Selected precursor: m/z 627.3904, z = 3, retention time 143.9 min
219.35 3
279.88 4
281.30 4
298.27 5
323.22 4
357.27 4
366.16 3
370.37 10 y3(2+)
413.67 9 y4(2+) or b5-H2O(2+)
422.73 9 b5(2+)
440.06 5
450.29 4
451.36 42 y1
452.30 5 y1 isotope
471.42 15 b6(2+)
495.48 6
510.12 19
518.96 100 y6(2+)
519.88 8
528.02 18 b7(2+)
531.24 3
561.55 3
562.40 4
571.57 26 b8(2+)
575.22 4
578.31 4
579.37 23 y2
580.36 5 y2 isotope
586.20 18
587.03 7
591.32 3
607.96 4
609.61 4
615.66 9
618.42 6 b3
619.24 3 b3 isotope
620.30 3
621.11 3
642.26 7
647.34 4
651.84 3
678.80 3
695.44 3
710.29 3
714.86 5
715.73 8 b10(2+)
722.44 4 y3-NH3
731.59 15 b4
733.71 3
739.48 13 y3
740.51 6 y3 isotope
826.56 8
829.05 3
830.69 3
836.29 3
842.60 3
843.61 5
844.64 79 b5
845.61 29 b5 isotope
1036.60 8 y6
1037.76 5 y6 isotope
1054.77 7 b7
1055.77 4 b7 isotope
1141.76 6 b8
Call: [TMTpro]-LLSLLPLSC[Carbamidomethyl]QK[TMTpro]
Posterior probability: 0.99
Lower-ranked matches: none
PTMs: a TMTpro tag on the N-terminus, carbamidomethylation on C9 and a TMTpro tag on K11
Molecular formula: C73[13C]14H152N16[15N]4O22S
Theoretical neutral mass: 1879.1462 Da
Precursor mass error: +1.7 ppm
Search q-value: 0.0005
From protein: Sodium-dependent multivitamin transporter (SLC5A6, Q9Y289)
Location: 569-579
Taxon: Homo sapiens
Observed mass: 1879.149 Da

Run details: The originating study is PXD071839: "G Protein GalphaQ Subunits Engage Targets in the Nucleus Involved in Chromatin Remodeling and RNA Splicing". Organism: Homo sapiens. Digestion protease: trypsin. Instrument = Orbitrap Fusion; fragmentation = CID. Fragment masses are of low resolution, good to about 0.5 m/z.